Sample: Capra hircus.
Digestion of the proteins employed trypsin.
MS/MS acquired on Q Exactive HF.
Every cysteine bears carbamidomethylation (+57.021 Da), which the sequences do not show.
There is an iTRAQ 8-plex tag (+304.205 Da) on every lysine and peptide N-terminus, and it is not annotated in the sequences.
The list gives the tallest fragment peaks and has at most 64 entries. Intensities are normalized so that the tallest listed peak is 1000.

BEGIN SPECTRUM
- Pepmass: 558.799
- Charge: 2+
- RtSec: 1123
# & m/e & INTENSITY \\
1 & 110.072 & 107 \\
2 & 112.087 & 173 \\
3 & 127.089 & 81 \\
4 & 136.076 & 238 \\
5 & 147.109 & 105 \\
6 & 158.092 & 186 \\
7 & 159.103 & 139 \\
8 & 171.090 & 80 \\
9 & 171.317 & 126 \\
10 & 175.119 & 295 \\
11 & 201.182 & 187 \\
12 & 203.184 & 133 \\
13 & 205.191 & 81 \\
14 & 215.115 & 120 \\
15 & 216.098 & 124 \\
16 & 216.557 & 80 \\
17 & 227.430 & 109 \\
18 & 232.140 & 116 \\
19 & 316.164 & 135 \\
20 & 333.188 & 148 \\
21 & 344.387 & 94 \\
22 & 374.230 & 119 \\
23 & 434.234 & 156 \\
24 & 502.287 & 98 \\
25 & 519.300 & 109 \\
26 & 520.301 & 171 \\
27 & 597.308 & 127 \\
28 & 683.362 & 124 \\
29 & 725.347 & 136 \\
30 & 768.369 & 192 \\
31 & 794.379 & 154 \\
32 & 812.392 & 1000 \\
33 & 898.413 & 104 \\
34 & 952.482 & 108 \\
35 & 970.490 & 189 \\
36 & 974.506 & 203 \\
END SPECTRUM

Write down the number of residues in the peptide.
Its length is 7 residues.

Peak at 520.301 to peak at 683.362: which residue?
The gap equals 163.061 and corresponds to tyrosine (Y), which has a residue mass of 163.063.

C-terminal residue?
The residue is arginine (R).

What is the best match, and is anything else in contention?
SQYTTGR [secure]

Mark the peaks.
[(175.119, "y1"), (136.076, "Y immonium"), (158.092, "y1-NH3"), (112.087, "R-NH3 immonium"), (520.301, "b2"), (434.234, "y4"), (333.188, "y3"), (725.347, "y6"), (316.164, "y3-NH3"), (683.362, "b3"), (215.115, "y2-NH3"), (232.140, "y2"), (502.287, "b2-H2O")]

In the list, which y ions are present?
y1, y2, y3, y4 and y6.

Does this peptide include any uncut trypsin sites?
None present.

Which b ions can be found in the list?
b2 and b3.

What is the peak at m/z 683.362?
mz=683.362; ion=b3; description=the first 3 residues (SQY), charge 1+